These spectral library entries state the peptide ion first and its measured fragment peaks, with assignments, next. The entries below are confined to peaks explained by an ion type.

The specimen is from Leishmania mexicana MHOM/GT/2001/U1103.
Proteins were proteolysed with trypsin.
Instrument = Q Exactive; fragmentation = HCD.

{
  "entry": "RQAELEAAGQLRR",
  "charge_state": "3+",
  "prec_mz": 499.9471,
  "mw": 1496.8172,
  "mzs": [485.246, 727.372, 598.330, 612.359, 754.429, 683.394, 468.219, 699.380, 710.343, 798.415, 386.231, 570.338, 356.204, 457.251, 201.087, 770.412, 427.277, 883.473, 926.472, 581.303, 662.852, 671.365, 629.385, 555.339, 494.270, 243.134, 186.087, 507.296, 781.389, 314.192, 455.272, 257.123, 285.167],
  "intensities": [1.00, 0.96, 0.62, 0.58, 0.40, 0.37, 0.30, 0.29, 0.28, 0.27, 0.23, 0.23, 0.19, 0.18, 0.18, 0.17, 0.15, 0.15, 0.14, 0.14, 0.13, 0.12, 0.12, 0.07, 0.06, 0.06, 0.06, 0.06, 0.06, 0.05, 0.05, 0.05, 0.05],
  "ion": ["b4", "b6", "b5", "y5-NH3", "y7-NH3", "y6-NH3", "b4-NH3", "a6", "b6-NH3", "b7", "y7²⁺", "a5", "b3", "a4", "internal-AE", "a7", "y3-NH3", "y8-NH3", "b9", "b5-NH3", "y12-NH3²⁺", "y12²⁺", "y5", "y4-NH3", "p-NH3³⁺", "internal-EL", "internal-GQ", "y9²⁺", "b7-NH3", "y2-NH3", "internal-GQLR", "internal-AGQ", "b2"]
}
Estimated confidence: 99%